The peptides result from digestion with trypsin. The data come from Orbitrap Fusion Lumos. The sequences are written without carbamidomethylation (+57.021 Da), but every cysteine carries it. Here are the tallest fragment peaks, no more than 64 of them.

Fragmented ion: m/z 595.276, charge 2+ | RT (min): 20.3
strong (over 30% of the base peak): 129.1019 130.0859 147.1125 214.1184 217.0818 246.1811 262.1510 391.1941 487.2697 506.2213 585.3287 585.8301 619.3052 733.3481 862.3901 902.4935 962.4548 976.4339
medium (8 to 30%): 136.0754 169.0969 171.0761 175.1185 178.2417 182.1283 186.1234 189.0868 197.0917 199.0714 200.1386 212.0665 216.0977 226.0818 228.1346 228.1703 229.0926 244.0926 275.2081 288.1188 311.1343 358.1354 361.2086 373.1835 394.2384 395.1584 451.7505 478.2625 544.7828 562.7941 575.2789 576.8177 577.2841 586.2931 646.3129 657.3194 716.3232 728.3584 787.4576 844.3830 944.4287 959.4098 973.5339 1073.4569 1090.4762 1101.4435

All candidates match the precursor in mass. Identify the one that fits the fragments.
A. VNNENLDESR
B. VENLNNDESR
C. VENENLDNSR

A: VNNENLDESR. b and y ions matched in the spectrum: 10 for A, 5 for B and 3 for C.

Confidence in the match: 99%
Ion assignments: 175.1185 is y1; 262.1510 is y2; 391.1941 is y3; 506.2213 is y4; 619.3052 is y5; 733.3481 is y6; 862.3901 is y7; 976.4339 is y8; 1090.4762 is y9; 214.1184 is b2; 373.1835 is y3-H2O; 716.3232 is y6-NH3; 844.3830 is y7-H2O; 959.4098 is y8-NH3; 1073.4569 is y9-NH3; 197.0917 is b2-NH3; 311.1343 is b3-NH3; 186.1234 is a2; 358.1354 is int. NNE